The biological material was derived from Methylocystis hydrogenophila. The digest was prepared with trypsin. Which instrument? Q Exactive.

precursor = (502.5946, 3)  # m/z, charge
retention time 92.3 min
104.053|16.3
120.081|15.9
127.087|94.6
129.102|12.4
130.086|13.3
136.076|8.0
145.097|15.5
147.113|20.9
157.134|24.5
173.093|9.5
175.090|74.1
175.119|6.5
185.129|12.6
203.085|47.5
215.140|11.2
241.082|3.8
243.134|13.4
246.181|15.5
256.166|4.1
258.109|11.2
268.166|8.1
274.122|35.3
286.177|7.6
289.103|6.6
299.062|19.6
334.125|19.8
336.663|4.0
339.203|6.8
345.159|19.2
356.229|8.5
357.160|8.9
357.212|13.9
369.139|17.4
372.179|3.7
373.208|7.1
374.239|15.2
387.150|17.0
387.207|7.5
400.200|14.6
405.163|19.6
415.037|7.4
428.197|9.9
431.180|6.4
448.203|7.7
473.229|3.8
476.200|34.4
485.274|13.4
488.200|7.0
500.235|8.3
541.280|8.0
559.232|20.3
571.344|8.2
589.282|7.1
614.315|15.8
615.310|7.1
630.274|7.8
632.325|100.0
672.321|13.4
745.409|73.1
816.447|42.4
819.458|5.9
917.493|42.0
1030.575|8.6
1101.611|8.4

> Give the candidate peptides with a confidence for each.
AMMAAITALEEQVK
Conf.: 99%

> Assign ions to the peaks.
m/z 104.053: imm(M)
m/z 129.102: y1-H2O
m/z 130.086: y1-NH3
m/z 145.097: int. TA-CO
m/z 147.113: y1
m/z 157.134: int. AI-CO
m/z 173.093: int. TA
m/z 175.090: a2
m/z 185.129: int. AI
m/z 203.085: b2
m/z 215.140: int. IT
m/z 243.134: int. LE
m/z 246.181: y2
m/z 256.166: int. AAI
m/z 258.109: int. EQ
m/z 268.166: int. AIT-H2O
m/z 274.122: int. MAA
m/z 286.177: int. AIT
m/z 334.125: b3
m/z 356.229: y3-H2O
m/z 357.212: y3-NH3
m/z 372.179: int. LEE
m/z 373.208: y6 2+
m/z 374.239: y3
m/z 387.150: b4-H2O
m/z 387.207: int. MAAI
m/z 405.163: b4
m/z 448.203: a5
m/z 476.200: b5
m/z 485.274: y4-H2O
m/z 500.235: int. LEEQ
m/z 589.282: b6
m/z 614.315: y5-H2O
m/z 632.325: y5
m/z 672.321: b7-H2O
m/z 745.409: y6
m/z 816.447: y7
m/z 917.493: y8
m/z 1030.575: y9
m/z 1101.611: y10